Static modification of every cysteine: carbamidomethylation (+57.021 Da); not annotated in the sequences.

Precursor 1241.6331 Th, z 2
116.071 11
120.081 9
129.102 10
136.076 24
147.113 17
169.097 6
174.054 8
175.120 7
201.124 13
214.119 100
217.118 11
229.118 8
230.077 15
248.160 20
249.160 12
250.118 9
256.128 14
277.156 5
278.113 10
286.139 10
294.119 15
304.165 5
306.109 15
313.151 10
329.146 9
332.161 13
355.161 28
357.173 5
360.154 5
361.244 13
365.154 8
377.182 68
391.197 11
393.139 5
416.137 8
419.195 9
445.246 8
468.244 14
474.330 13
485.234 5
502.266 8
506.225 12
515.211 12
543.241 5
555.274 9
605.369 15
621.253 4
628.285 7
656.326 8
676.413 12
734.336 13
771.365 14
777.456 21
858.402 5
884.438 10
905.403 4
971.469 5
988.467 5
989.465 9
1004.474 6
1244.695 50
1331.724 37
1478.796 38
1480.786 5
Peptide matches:
#1 VNYLGEDNVFSPEQITAMLLTK (firm)
Molecular formula: C111H176N26O36S
Matched intensity: 65%
Bonds covered: 13 of 21
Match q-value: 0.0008
Order not shown by the fragments: V1-N2, L4-N8, P12-I15
Assignments: y1 = 147.113; y2 = 248.160; y3 = 361.244; y4 = 474.330; y5 = 605.369; y6 = 676.413; y7 = 777.456; y11 = 1244.695; y12 = 1331.724; y13 = 1478.796; b2 = 214.119; b3 = 377.182; b8 = 905.403; b9 = 1004.474; y1-H2O = 129.102; b3-NH3 = 360.154; internal DN = 230.077; internal YL-CO = 249.160; internal NY-CO = 250.118; internal YL = 277.156; internal NY = 278.113; internal DNV = 329.146; internal FSP = 332.161; internal PEQ = 355.161; internal NYL = 391.197; internal PEQI = 468.244; immonium F = 120.081; immonium Y = 136.076

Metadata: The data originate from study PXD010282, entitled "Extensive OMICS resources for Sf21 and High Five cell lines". Species listed for the study: Spodoptera frugiperda and Trichoplusia ni. Cell pellets lysed by sonication in RapiGest, reduced/alkylated, TCA precipitated, LysC/trypsin digested, HLB desalted, offline high-pH RP fractionation into 10 pooled fractions; nanoLC-MS/MS DDA HCD on Orbitrap Fusion Lumos. Conditions of this sample: strain: Sf21; material: cells; extract: tryptic peptides, high pH reversed-phase prefractionated; method: MaxQuant Andromeda peak list, HCD FTMS. The digestion used trypsin. Peaks come from MaxQuant's processed lists, in which most multiply charged fragments are given as 1+.